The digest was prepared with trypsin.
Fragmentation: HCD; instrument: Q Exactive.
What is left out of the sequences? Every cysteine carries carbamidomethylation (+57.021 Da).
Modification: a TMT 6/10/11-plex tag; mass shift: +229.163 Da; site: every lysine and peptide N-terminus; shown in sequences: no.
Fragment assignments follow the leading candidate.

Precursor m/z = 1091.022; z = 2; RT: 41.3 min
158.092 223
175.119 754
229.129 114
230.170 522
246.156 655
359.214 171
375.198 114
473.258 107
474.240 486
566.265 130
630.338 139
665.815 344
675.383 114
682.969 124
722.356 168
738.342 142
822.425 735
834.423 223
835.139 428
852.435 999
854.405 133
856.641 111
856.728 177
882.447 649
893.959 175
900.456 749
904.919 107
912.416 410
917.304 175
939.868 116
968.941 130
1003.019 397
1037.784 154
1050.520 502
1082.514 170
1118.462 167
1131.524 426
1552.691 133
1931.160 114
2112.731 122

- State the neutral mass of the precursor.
  Neutral mass: 2180.029 Da; formula: (m/z − 1.00728) × 2.

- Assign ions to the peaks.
  m/z 175.119: y1 +R
m/z 246.156: y2 +A
m/z 375.198: y3 +E
m/z 738.342: y6 +YAE
m/z 1050.520: y9 +QAL
m/z 854.405: y14^2
m/z 359.214: b1 +E
m/z 474.240: b2 +D
m/z 630.338: b3 +R
m/z 1131.524: b7
m/z 665.815: b9^2 +QA
m/z 722.356: b10^2 +L
m/z 158.092: y1-17
m/z 229.129: y2-17
m/z 1082.514: prec-17^2
m/z 230.170: intact tag

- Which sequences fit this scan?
  EDRWAEDQALYAEEAR [99%]

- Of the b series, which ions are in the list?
  b1, b2, b3, b7, b9 and b10.

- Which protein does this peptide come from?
  Synemin (Synm, Q70IV5), residues 50 to 65.

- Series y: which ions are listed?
  y1, y2, y3, y6, y9 and y14.